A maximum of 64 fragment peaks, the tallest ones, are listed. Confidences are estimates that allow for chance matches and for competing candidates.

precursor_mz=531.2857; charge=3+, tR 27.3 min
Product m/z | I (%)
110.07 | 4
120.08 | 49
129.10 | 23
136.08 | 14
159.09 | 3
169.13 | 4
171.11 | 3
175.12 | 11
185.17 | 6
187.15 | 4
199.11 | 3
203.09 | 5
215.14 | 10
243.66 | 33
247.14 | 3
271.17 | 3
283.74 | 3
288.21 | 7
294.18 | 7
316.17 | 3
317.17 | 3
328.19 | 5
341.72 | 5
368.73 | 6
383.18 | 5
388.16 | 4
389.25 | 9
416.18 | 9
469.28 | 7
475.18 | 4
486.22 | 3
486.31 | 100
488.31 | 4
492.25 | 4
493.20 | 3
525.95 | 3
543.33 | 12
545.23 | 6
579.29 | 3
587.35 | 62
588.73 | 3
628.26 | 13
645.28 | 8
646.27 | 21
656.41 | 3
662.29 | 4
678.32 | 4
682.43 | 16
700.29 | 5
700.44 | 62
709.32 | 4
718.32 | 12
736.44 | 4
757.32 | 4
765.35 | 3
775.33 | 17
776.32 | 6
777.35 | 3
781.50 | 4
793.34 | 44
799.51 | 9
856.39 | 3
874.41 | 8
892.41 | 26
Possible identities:
1. DGKDETFVLTPTLR, probability 99%
PTMs: none
Formula: C70H114N18O24
Monoisotopic mass: 1590.8253 Da
Precursor mass error: +6.2 ppm
Explained intensity: 77%
Bonds covered: 10 of 13
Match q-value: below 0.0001
Measured neutral mass: 1590.835 Da
Residues whose order the peaks leave open: D1-D4
Ion assignments:
120.08: immonium F
171.11: TP-CO internal
175.12: y1
187.15: LT-CO internal
199.11: TP internal
215.14: LT internal
243.66: y4²⁺
247.14: FV internal
271.17: y2-NH3
288.21: y2
294.18: y5²⁺
341.72: y6-H2O²⁺
388.16: b7-H2O²⁺
389.25: y3
416.18: b4
469.28: y4-NH3
486.31: y4
493.20: DETF internal
545.23: b5
587.35: y5
628.26: b6-H2O
646.27: b6
682.43: y6-H2O
700.44: y6
765.35: a7
775.33: b7-H2O
776.32: b7-NH3
781.50: y7-H2O
793.34: b7
799.51: y7
874.41: b8-H2O
892.41: b8

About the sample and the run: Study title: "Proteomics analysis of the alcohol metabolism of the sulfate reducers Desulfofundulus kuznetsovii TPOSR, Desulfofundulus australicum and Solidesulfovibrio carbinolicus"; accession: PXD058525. Sample conditions: material: cells; genotype: wild type; treatment: electron donor: ethanol; dose: 20 mM; medium: sulfate basal medium with cobalt and vitamin B12; time: mid-exponential phase. Protease used: trypsin. Mass spectrometer: Orbitrap Exploris 480. Fragmentation method: HCD.